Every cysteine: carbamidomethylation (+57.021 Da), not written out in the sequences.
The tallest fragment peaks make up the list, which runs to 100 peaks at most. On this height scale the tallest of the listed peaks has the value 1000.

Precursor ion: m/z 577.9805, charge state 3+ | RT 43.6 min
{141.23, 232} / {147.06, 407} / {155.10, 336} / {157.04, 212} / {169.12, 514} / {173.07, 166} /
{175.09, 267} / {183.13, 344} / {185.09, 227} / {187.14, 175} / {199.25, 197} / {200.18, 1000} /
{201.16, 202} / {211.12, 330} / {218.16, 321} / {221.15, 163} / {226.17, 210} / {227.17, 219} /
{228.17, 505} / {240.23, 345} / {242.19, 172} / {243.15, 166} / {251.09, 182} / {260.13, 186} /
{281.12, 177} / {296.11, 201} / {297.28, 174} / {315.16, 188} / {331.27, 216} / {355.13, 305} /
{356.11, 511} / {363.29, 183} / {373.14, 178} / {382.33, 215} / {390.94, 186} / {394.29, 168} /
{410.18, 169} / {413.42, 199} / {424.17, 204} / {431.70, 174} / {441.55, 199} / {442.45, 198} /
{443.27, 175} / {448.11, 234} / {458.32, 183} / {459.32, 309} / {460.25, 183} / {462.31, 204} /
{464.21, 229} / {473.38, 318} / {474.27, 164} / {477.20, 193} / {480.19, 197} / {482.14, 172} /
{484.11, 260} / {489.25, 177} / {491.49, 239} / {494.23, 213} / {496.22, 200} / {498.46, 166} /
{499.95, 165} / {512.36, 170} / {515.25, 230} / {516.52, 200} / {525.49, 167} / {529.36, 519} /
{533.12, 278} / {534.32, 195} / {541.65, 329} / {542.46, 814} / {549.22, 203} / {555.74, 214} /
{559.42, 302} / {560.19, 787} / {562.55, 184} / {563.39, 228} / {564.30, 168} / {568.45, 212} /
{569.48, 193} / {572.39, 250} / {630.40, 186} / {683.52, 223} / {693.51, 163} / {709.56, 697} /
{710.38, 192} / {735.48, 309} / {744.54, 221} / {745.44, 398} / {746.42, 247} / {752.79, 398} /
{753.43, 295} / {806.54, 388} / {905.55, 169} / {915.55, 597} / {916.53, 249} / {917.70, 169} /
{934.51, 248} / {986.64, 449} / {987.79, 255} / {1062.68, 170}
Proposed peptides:
#1 NLSPEEKQAYIQLAK, almost certain, 99%
Calculated mass: 1730.9203 Da
Error: -0.4 ppm
Bond coverage: 11 of 14
Source protein: Transcription factor A, mitochondrial (Tfam, P40630)
Order not fixed by the main ion series: N1-L2, P4-E6
Ions assigned:
147.06: y1
200.18: a2 or y2-H2O
211.12: b2-NH3
218.16: y2
228.17: b2
315.16: b3
331.27: y3
355.13: y9³⁺
394.29: b4-H2O
459.32: y4
473.38: y12³⁺
572.39: y5
709.56: y12²⁺
735.48: y6
752.79: y13²⁺
806.54: y7
934.51: y8
1062.68: y9

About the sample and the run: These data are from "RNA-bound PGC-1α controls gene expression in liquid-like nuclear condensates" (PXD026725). The origin of the sample is Mus musculus. Proteolytic enzyme: trypsin. Fragment m/z values are accurate only to about 0.5.